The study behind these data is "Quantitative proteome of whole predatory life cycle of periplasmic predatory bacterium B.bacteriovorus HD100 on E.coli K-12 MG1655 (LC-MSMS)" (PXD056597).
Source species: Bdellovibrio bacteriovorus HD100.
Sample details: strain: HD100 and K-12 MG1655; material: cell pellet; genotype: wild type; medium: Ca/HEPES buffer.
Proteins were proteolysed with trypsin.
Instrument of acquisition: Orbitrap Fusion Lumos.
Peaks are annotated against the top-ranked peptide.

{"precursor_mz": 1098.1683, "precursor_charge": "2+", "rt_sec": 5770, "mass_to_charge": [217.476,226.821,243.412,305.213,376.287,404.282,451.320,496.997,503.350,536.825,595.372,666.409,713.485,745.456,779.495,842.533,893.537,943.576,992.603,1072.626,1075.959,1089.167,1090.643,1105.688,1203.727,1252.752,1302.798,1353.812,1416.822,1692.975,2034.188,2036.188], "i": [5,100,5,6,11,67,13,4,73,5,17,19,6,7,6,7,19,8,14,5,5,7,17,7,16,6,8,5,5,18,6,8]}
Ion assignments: 451.320 (y1), 595.372 (y3), 666.409 (y4), 779.495 (y5), 893.537 (y6), 992.603 (y7), 1105.688 (y8), 1252.752 (y9), 1353.812 (y10), 1692.975 (y13), 404.282 (b1), 503.350 (b2), 713.485 (b4), 842.533 (b5), 943.576 (b6), 1090.643 (b7), 1203.727 (b8), 1302.798 (b9), 1072.626 (b7-H2O), 376.287 (a1), 1089.167 (prec-H2O(2+)), 305.213 (tag ion)
Ranked matches:
* [TMTpro]-VVPLETFIVNLAGSK[TMTpro]: confident, 99%
Modified residues: a TMTpro tag on the N-terminus and a TMTpro tag on K15 | Chemical formula: C90[13C]14H173N19[15N]4O27 | Explained intensity: 70% | Cleavages seen: 12 of 14 | Measured neutral mass: 2194.322 Da | Order taken from the database: P3-L4, G13-S14